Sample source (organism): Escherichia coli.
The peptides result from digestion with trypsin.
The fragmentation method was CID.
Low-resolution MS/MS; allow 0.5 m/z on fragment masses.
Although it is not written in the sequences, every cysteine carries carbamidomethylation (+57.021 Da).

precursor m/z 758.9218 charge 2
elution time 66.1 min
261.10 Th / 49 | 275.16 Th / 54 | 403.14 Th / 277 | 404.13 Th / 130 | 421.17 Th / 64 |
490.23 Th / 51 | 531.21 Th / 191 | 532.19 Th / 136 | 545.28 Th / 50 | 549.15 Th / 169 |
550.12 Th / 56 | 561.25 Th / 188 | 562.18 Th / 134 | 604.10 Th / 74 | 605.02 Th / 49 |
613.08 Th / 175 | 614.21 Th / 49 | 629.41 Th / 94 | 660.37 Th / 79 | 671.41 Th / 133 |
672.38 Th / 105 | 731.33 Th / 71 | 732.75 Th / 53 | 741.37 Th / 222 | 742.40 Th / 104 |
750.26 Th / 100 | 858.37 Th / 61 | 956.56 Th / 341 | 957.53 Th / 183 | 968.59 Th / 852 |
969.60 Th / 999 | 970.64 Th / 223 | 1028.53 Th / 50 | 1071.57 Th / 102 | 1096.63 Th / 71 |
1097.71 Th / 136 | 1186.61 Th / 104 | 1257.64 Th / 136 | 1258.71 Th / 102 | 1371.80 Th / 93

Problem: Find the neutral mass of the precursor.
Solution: 1515.829 Da. Working: subtract the proton mass 1.00728 from the m/z, then multiply by 2.

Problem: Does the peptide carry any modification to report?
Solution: No, nothing to report.

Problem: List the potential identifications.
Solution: EYQQPISGQLLLK
How sure: confident

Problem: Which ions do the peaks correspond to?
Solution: [(671.41, "y6"), (968.59, "y9"), (1096.63, "y10"), (613.08, "y11++"), (421.17, "b3"), (549.15, "b4"), (1257.64, "b11"), (275.16, "b2-H2O"), (403.14, "b3-H2O"), (531.21, "b4-H2O"), (629.41, "b5-NH3"), (731.33, "a6"), (741.37, "b6-H2O or y7-NH3"), (550.12, "b4 13C"), (1258.71, "b11 13C")]

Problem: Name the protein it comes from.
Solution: D-serine dehydratase (dsdA, Q8XCK5), residues 94 to 106.